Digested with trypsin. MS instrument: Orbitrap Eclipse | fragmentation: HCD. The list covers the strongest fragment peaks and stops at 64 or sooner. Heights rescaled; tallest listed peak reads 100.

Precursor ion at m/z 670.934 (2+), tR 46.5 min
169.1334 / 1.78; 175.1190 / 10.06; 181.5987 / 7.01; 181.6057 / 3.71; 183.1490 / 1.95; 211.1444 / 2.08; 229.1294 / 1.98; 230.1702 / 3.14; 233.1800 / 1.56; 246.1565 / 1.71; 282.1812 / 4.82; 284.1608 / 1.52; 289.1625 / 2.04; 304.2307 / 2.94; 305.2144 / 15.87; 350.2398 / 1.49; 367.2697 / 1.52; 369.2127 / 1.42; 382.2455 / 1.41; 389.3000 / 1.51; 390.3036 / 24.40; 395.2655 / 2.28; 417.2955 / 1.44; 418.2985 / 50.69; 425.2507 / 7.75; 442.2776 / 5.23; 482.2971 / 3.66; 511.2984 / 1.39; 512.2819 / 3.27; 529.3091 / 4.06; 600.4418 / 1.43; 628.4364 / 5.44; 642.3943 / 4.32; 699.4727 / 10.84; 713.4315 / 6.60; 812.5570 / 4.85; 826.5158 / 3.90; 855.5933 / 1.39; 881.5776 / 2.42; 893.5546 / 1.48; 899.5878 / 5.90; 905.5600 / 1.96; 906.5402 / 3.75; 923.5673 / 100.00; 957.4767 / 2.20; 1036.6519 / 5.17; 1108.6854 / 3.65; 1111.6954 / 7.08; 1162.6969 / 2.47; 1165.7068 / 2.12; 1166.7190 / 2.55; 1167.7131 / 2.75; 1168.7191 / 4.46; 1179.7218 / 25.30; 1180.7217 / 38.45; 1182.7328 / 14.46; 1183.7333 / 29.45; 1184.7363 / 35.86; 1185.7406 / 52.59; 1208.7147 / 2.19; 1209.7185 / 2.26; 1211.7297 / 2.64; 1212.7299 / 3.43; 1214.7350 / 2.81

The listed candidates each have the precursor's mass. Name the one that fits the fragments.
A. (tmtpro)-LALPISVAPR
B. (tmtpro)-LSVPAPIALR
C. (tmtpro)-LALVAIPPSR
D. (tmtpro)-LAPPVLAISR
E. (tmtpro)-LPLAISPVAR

(tmtpro)-LPLAISPVAR (E).

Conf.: near certain, 99%
Peaks accounted for: y1 at 175.1190, y2 at 246.1565, y4 at 442.2776, y5 at 529.3091, y6 at 642.3943, y7 at 713.4315, y8 at 826.5158, y9 at 923.5673, b1 at 418.2985, b3 at 628.4364, b4 at 699.4727, b5 at 812.5570, b6 at 899.5878, y2-NH3 at 229.1294, y4-NH3 at 425.2507, y5-H2O at 511.2984, y5-NH3 at 512.2819, y9-H2O at 905.5600, y9-NH3 at 906.5402, b6-H2O at 881.5776, a1 at 390.3036, a3 at 600.4418, int(PL-CO) at 183.1490, int(PL) at 211.1444, int(PLA) at 282.1812, int(SPV) at 284.1608, int(AISP) at 369.2127, int(PLAI) at 395.2655, int(PLAIS) at 482.2971, intact tag at 305.2144